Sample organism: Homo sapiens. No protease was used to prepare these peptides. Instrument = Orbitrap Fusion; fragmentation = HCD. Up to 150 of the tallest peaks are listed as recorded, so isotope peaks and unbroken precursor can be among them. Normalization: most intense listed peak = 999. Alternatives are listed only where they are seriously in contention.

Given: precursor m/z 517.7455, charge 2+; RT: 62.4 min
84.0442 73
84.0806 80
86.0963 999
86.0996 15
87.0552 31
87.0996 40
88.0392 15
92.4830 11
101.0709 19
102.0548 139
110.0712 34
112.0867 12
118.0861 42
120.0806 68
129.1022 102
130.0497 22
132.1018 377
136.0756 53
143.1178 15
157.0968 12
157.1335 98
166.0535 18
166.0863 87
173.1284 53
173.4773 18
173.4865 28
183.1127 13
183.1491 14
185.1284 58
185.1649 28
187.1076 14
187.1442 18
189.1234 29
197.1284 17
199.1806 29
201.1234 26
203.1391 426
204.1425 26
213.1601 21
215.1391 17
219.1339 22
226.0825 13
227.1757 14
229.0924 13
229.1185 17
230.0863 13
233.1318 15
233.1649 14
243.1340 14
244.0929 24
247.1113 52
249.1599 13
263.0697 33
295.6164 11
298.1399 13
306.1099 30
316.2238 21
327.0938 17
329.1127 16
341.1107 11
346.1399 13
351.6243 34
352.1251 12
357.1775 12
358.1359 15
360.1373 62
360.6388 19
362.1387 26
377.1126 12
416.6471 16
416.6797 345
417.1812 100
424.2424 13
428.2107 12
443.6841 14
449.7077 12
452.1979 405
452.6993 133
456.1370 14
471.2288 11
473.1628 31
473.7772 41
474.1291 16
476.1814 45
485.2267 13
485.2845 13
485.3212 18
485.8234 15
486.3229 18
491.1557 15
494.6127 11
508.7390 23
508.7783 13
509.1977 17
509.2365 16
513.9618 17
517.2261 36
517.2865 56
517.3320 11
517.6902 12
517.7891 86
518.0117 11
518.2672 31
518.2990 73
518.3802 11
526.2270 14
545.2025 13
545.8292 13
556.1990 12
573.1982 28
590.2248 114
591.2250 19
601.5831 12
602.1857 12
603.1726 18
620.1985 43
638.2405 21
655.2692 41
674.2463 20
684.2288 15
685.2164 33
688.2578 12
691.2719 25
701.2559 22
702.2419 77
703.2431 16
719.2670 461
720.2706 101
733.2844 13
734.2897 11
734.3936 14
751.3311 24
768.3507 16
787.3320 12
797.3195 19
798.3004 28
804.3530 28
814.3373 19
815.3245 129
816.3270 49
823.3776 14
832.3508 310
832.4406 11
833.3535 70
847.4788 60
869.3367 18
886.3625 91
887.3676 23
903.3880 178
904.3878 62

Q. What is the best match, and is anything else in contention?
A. VM(ox)DNNELAL
P(correct): 99%

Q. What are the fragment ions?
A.
mz,ion
86.10,imm L/I
719.27,b(6)
203.14,y(2)
132.10,y(1)
832.35,b(7)
903.39,b(8)
102.05,imm E
815.32,b(7)-NH3
590.22,b(5)
720.27,b(6) 13C
886.36,b(8)-NH3
702.24,b(6)-NH3
84.04,imm E-H2O
833.35,b(7) 13C
904.39,b(8) 13C
185.13,y(2)-H2O
247.11,b(2)
816.33,b(7)-NH3 13C
476.18,b(4)
655.27,b(6)-CH4SO
87.10,imm L/I 13C
263.07,int M(ox)D
473.16,int DNNE
87.06,imm N
804.35,a(7)
573.20,b(5)-NH3
204.14,y(2) 13C
362.14,b(3)
691.27,a(6)
244.09,int NE
508.74,p-H2O 2+
887.37,b(8)-NH3 13C
701.26,b(6)-H2O
316.22,y(3)
814.34,b(7)-H2O
591.23,b(5) 13C
215.14,int EL-CO
768.35,b(7)-CH4SO
703.24,b(6)-NH3 13C
509.24,p-H2O 2+ 13C
491.16,int M(ox)DNN
88.04,imm D
358.14,int NNE
526.23,b(5)-CH4SO
243.13,int EL
183.11,b(2)-CH4SO
226.08,int NE-H2O
229.09,int NN
298.14,b(3)-CH4SO
357.18,int NEL
377.11,int M(ox)DN

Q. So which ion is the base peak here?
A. Ion imm L/I is the peak at m/z 86.0963: the immonium ion of leucine or isoleucine.

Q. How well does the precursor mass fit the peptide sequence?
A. From the calculated m/z, 517.7448, an error of +1.4 ppm follows.

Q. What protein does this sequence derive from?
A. Ryanodine receptor 2 (RYR2, Q92736), residues 2247 to 2255 (shared; other genes: 1).

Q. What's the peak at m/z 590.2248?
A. The peak at m/z 590.2248 is the ion b(5), which here means the first 5 residues (VMDNN), charge 1+.